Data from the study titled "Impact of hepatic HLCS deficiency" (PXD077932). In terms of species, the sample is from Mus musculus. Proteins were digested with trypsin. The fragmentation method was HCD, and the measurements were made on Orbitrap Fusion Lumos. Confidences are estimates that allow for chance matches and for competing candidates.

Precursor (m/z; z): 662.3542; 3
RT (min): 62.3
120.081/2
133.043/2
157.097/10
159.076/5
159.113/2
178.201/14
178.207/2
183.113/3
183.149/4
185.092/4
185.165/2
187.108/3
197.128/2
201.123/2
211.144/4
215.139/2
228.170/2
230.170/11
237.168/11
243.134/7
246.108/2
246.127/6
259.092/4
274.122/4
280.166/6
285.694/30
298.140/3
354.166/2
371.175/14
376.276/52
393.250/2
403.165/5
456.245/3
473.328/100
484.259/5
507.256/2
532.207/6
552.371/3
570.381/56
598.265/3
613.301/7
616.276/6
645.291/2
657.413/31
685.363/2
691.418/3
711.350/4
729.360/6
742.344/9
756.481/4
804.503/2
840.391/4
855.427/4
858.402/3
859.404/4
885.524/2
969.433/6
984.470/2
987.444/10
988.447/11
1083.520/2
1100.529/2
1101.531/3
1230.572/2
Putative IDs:
- TGSPLC(cam)IEEIEVSPPK(tmt) | near certain, 99%
PTMs: carbamidomethylation on C6 and a TMT 6/10/11-plex tag on K16; Formula: C84[13C]4H146N19[15N]O29S; Calculated mass: 1984.0390 Da; Explained intensity: 87%; Backbone bonds with an ion: 13 of 15; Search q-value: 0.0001; From protein: All-trans-retinol dehydrogenase [NAD(+)] ADH4 (Adh4, Q9QYY9); Protein positions: 18-33; Taxon: Mus musculus
Fragment annotation: 133.043 [imm(C(cam))], 157.097 [internal-SP-CO], 159.076 [b2], 159.113 [internal-VS-CO], 183.149 [internal-PL-CO], 185.092 [internal-SP], 187.108 [internal-VS], 211.144 [internal-PL], 215.139 [internal-IE-CO], 230.170 [cleaved tag], 237.168 [y2++], 243.134 [internal-IE], 246.108 [b3], 246.127 [internal-LC(cam)-CO], 259.092 [internal-EE], 274.122 [internal-LC(cam)], 285.694 [y3++], 371.175 [internal-PLC(cam)], 376.276 [y1], 403.165 [internal-C(cam)IE], 456.245 [b5], 473.328 [y2], 484.259 [internal-PLC(cam)I], 532.207 [internal-C(cam)IEE], 552.371 [y3-H2O], 570.381 [y3], 598.265 [b6-H2O], 613.301 [internal-PLC(cam)IE], 616.276 [b6], 657.413 [y4], 711.350 [b7-H2O], 729.360 [b7], 742.344 [internal-PLC(cam)IEE], 756.481 [y5], 840.391 [b8-H2O], 858.402 [b8], 859.404 [b8 13C], 885.524 [y6], 969.433 [b9-H2O], 987.444 [b9], 988.447 [b9 13C], 1100.529 [b10]